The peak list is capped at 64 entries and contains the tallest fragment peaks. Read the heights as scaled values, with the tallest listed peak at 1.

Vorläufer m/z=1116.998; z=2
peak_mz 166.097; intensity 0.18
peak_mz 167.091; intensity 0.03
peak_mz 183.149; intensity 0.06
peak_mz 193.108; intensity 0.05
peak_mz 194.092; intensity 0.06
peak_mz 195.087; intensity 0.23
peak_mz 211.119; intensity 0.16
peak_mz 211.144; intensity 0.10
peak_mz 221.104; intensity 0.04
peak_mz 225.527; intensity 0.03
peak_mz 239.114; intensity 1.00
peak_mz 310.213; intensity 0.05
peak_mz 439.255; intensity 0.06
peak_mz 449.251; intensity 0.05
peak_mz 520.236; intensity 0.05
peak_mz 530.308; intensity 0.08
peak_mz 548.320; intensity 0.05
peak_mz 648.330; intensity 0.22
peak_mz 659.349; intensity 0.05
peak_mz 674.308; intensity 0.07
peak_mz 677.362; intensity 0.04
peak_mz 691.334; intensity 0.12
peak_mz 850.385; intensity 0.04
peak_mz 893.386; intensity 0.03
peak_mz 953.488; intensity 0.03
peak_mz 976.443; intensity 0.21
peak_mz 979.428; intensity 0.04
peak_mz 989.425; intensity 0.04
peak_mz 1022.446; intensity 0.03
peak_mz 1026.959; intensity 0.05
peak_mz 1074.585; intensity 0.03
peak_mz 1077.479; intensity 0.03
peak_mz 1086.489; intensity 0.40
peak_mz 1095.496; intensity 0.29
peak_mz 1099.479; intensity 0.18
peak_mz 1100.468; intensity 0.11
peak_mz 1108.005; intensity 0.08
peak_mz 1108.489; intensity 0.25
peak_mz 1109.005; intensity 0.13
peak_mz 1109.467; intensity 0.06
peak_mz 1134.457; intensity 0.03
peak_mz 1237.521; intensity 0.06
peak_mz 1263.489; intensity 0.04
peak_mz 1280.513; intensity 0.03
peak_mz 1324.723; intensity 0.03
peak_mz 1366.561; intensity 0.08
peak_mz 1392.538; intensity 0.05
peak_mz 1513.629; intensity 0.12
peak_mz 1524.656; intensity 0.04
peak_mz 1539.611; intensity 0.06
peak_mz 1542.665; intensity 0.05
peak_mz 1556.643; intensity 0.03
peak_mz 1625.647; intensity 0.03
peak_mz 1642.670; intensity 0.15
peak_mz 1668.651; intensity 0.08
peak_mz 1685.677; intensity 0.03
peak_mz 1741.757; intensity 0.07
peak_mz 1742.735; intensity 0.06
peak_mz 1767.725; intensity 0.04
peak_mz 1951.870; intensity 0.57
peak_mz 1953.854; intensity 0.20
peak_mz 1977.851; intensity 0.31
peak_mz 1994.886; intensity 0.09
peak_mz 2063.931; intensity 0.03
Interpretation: HTPLVEFEEEESDK[Carbamyl]RESE
P(correct): 85%
Mods: carbamylation on K14
Formula: C93H141N25O39
Theoretical neutral mass: 2231.9819 Da
Explained intensity: 47%
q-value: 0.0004
Organism: Homo sapiens
Order not shown by the fragments: H1-T2, P3-L4, F7-E8, S12-D13, R15-E18
Annotated peaks:
m/z 520.236: y4
m/z 691.334: y5
m/z 893.386: y7
m/z 1022.446: y8
m/z 1280.513: y10
m/z 1556.643: y12
m/z 1685.677: y13
m/z 1994.886: y16
m/z 239.114: b2
m/z 449.251: b4
m/z 548.320: b5
m/z 677.362: b6
m/z 953.488: b8
m/z 1542.665: b13
m/z 674.308: y5-NH3
m/z 1134.457: y9-NH3
m/z 1263.489: y10-NH3
m/z 1392.538: y11-NH3
m/z 1539.611: y12-NH3
m/z 1668.651: y13-NH3
m/z 1767.725: y14-NH3
m/z 1977.851: y16-NH3
m/z 989.425: y16-NH3(2+)
m/z 221.104: b2-H2O
m/z 530.308: b5-H2O
m/z 659.349: b6-H2O
m/z 1524.656: b13-H2O
m/z 211.119: a2
m/z 1108.005: parent-H2O(2+)
m/z 1108.489: parent-NH3(2+)
m/z 183.149: internal PL-CO
m/z 211.144: internal PL
m/z 310.213: internal PLV
m/z 439.255: internal PLVE

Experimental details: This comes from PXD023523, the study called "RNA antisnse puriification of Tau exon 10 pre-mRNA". Derived from Homo sapiens. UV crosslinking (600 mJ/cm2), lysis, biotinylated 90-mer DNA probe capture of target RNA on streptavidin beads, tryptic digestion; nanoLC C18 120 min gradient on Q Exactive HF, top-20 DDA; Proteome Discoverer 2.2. Experimental condition: strain: SH-SY5Y; material: cells; genotype: stably expressing Tau minigene; treatment: Tau minigene pre-mRNA probe pull-down; extract: RNA antisense purification after UV crosslinking. Digestion: trypsin. Spectra from Q Exactive HF, fragmentation method HCD.